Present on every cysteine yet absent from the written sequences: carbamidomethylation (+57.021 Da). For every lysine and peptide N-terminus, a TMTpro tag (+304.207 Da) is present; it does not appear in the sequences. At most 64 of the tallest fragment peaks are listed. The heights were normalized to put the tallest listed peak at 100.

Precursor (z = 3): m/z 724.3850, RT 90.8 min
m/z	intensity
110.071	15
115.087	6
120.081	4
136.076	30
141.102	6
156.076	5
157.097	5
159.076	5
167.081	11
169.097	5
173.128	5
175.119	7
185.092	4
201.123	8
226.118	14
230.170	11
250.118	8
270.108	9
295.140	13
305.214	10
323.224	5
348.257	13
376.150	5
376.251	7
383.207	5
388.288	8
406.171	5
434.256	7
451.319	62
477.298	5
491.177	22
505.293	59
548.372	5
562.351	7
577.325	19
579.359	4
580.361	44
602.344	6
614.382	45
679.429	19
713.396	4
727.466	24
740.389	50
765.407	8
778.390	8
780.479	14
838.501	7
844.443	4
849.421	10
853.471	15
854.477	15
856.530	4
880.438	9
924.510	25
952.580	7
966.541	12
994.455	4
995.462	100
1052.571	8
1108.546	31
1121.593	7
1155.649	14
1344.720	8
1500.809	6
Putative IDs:
#1 SNAYLAQS[Phospho]PQLYK	99%
Mass error: +0.5 ppm
Intensity explained: 35%
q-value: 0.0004
From protein: Aspartate--tRNA ligase, cytoplasmic (Dars1, P15178)
Residues: 242-254
Protein's organism: Rattus norvegicus
Observed mass: 2170.133 Da
Marked peaks: y1 451.319 | y2 614.382 | y3 727.466 | y5 952.580 | b3 577.325 | b4 740.389 | b5 853.471 | b6 924.510 | b7 1052.571 | y4-NH3 838.501 | b8-H3PO4 1121.593 | imm. Y 136.076 | intact tag 305.214 | b5 iso1 854.477

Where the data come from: The material is from Rattus norvegicus. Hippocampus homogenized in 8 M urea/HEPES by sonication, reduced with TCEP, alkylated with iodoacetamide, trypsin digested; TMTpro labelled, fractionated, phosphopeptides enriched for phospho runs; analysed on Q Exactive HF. The sample: material: hippocampus; time: aged (70 weeks old at start); extract: phosphopeptide enrichment; tmt mix: ethanol gavage and water gavage rats; fraction: 4. Protease for the digest: trypsin. Acquisition instrument: Q Exactive HF.